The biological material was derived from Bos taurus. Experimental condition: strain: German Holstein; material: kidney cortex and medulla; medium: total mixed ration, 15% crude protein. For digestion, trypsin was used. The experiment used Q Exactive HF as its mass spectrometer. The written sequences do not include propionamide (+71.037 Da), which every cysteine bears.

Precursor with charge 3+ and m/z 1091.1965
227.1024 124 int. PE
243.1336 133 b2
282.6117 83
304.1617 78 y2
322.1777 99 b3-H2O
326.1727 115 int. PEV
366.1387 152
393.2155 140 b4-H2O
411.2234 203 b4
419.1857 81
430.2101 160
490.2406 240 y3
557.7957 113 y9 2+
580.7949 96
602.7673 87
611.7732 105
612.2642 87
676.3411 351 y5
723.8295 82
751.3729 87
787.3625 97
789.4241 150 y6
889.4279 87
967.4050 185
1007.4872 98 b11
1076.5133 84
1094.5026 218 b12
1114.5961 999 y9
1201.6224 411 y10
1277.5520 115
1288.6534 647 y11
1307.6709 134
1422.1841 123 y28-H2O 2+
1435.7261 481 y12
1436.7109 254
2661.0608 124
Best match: ELPAPGGEAGQSPADSATSLFSSPEVISVWER [90%]
Error: -0.1 ppm
Stretches of unproven order: E1-L2, P3-A4, P5-Q11, P13-L20, P24-V26, S28-V29, E31-R32